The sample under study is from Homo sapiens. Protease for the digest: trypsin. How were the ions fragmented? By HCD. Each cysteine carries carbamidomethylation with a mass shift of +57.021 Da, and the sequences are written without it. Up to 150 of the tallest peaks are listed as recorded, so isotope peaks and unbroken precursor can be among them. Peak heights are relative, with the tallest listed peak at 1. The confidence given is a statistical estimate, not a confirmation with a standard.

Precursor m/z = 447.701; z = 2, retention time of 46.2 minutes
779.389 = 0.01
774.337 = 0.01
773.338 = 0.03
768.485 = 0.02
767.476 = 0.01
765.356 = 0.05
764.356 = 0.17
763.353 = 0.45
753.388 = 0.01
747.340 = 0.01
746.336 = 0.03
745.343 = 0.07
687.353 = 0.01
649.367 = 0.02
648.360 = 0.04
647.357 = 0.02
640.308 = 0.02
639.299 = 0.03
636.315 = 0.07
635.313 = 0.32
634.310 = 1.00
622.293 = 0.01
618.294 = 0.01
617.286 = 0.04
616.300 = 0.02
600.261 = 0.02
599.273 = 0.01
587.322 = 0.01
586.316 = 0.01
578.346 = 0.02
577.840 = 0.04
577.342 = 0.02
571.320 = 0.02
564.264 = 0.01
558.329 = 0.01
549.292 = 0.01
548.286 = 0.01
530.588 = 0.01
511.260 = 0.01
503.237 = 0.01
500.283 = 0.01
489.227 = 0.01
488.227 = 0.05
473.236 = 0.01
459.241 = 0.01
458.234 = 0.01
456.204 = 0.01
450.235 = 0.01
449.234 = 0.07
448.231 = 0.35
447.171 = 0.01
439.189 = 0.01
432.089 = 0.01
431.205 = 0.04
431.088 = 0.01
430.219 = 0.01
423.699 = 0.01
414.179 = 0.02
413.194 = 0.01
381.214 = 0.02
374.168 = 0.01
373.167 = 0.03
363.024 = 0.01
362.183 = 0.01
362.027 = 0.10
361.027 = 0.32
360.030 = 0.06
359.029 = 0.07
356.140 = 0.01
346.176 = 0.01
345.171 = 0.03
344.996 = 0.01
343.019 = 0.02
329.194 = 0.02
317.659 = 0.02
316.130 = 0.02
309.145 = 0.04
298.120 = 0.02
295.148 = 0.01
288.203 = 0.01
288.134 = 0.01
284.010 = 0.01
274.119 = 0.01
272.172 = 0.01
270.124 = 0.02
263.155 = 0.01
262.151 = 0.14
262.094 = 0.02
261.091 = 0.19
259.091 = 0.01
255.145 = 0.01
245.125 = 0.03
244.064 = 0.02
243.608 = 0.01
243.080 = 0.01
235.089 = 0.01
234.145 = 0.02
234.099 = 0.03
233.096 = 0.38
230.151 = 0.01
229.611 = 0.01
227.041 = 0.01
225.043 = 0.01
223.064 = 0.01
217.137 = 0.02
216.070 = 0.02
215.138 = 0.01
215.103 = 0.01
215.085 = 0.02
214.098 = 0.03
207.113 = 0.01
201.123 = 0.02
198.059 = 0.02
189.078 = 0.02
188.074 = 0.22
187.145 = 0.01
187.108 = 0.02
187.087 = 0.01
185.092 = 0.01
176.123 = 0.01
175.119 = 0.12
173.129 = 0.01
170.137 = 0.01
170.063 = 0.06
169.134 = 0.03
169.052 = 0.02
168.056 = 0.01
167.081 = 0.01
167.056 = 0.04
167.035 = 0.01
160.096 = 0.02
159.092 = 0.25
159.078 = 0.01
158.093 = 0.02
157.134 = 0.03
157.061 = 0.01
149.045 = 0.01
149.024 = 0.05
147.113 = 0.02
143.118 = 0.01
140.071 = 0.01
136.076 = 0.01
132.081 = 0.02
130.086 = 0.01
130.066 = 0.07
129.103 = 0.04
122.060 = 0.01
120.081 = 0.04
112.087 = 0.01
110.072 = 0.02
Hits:
* MEWWSR, probability 0.85
* other, probability 0.15
Mods: none; Chemical formula: C41H55N11O10S; Monoisotopic mass: 893.3854 Da; Intensity explained: 56%; Species: Homo sapiens; Precursor neutral mass: 893.387 Da
Interpreted peaks: imm R-NH3 = 112.087, y1-NH3 = 158.093, imm W = 159.092, imm W isotope = 160.096, y1 = 175.119, y1 isotope = 176.123, a2 = 233.096, a2 isotope = 234.099, b2-H2O = 243.080, y2-NH3 = 245.125, b2 = 261.091, b2 isotope = 262.094, y2 = 262.151, y2 isotope = 263.155, internal WS = 274.119, internal EW-CO = 288.134, internal EW-H2O = 298.120, y4-NH3++ = 309.145, internal EW = 316.130, y4++ = 317.659, internal WW-CO = 345.171, internal WW-CO isotope = 346.176, internal WW = 373.167, internal WW isotope = 374.168, y3-H2O = 430.219, y3-NH3 = 431.205, precursor-NH3++ = 439.189, y4-H2O = 616.300, y4-NH3 = 617.286, y4-NH3 isotope = 618.294, y4 = 634.310, y4 isotope = 635.313, y4 2nd isotope = 636.315, y5-H2O = 745.343, y5 = 763.353, y5 isotope = 764.356, y5 2nd isotope = 765.356